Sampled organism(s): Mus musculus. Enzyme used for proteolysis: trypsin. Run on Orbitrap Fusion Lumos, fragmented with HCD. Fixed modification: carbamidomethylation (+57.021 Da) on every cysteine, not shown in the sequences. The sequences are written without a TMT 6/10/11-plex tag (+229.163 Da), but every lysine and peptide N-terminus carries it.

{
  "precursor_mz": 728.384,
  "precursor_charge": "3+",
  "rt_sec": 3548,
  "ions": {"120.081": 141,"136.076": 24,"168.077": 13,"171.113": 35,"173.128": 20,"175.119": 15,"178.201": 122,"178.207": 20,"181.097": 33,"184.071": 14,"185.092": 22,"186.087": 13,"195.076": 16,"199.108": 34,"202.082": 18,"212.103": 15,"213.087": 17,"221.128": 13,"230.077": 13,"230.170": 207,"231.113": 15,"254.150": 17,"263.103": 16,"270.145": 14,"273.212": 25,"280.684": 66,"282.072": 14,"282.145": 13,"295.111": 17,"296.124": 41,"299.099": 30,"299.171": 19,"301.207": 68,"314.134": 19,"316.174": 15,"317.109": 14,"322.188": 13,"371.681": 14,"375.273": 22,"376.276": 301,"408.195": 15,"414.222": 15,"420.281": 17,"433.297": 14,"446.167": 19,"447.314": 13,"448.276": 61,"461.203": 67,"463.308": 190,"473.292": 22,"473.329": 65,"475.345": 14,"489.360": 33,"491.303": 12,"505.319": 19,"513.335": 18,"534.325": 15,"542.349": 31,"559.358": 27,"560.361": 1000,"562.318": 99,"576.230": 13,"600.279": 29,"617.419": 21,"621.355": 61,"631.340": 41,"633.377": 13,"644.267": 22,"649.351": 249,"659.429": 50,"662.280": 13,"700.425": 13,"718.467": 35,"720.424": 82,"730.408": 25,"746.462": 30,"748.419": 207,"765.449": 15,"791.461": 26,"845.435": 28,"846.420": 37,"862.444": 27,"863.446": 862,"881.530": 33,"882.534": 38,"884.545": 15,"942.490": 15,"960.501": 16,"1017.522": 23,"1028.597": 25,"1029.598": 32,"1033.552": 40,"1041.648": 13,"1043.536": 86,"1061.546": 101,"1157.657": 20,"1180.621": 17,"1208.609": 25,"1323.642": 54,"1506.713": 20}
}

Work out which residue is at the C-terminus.
The residue is lysine (K).

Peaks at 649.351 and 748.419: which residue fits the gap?
Between the peaks lies a gap of 99.068, matching valine (V), for which the residue mass is 99.068.

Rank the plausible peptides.
#1 AFNSVDPTFDNSVPSK | secure

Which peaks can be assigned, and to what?
376.276 = y1 +K, 463.308 = y2 +S, 560.361 = y3 +P, 280.684 = y3^2, 659.429 = y4 +V, 746.462 = y5 +S, 301.207 = b1 +A, 448.276 = b2 +F, 562.318 = b3 +N, 649.351 = b4 +S, 748.419 = b5 +V, 863.446 = b6 +D, 960.501 = b7 +P, 1061.546 = b8 +T, 1208.609 = b9 +F, 1323.642 = b10 +D, 542.349 = y3-18, 631.340 = b4-18, 730.408 = b5-18, 845.435 = b6-18, 846.420 = b6-17, 942.490 = b7-18, 1043.536 = b8-18, 1506.713 = b12-18, 273.212 = a1, 420.281 = a2, 534.325 = a3, 621.355 = a4, 720.424 = a5, 1033.552 = a8, 1180.621 = a9, 171.113 = PT-28 internal, 181.097 = PT-18 internal, 184.071 = NS-18 internal, 185.092 = PS internal, 199.108 = PT internal, 202.082 = NS internal, 213.087 = DP internal, 230.077 = DN internal, 263.103 = FD internal, 296.124 = DPT-18 internal, 299.099 = DNS-18 internal, 314.134 = DPT internal, 317.109 = DNS internal, 461.203 = DPTF internal, 662.280 = PTFDNS internal, 120.081 = immonium F, 230.170 = whole tag

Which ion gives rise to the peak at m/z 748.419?
m/z 748.419 = b5; the first 5 residues (AFNSV), charge 1+.

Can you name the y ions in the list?
y1, y2, y3, y4 and y5.

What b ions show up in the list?
b1, b2, b3, b4, b5, b6, b7, b8, b9 and b10.